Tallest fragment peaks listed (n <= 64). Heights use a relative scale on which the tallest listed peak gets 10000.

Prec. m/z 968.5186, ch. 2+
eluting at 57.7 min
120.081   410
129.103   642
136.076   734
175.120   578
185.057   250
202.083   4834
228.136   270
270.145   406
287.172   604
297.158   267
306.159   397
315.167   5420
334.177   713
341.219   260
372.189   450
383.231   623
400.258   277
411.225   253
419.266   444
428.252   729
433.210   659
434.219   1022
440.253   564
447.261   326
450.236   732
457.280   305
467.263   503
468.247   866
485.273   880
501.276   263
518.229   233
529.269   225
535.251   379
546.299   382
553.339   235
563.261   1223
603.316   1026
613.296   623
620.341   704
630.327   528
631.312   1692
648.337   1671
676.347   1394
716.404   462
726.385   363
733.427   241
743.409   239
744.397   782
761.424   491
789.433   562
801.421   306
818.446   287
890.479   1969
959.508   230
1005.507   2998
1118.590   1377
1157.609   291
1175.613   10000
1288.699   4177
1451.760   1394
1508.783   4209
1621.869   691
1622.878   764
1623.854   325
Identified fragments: 136.076 Imm-Y, 175.120 y1, 185.057 b2-NH3, 202.083 b2, 228.136 NL internal, 287.172 a3, 297.158 b3-H2O, 306.159 y2, 315.167 b3, 334.177 LGY internal, 341.219 NLL internal, 400.258 a4, 411.225 b4-NH3, 428.252 b4, 434.219 y3, 447.261 LLGY internal, 457.280 a5, 467.263 b5-H2O, 468.247 b5-NH3, 485.273 b5, 563.261 y4, 620.341 a6, 630.327 b6-H2O, 631.312 b6-NH3, 648.337 b6, 676.347 y5, 726.385 y12++, 733.427 a7, 743.409 b7-H2O, 744.397 b7-NH3, 761.424 b7, 789.433 y6, 801.421 b8-NH3, 818.446 b8, 890.479 y7, 959.508 prec-H2O++, 1005.507 y8, 1118.590 y9, 1157.609 y10-H2O, 1175.613 y10, 1288.699 y11, 1451.760 y12, 1508.783 y13, 1621.869 y14, 1622.878 y14 13C
Sequence: SNLLGYIGIDTIIEQMR
Estimated confidence: 99%
Elemental formula: C85H142N22O27S
Monoisotopic mass: 1935.0135 Da
Intensity explained: 86%
Protein: Neuronal-specific septin-3 (SEPTIN3, Q9UH03)
Residues whose order the peaks leave open: S1-N2

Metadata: The sample analysed here came from Homo sapiens. MS2 fragmentation method: HCD.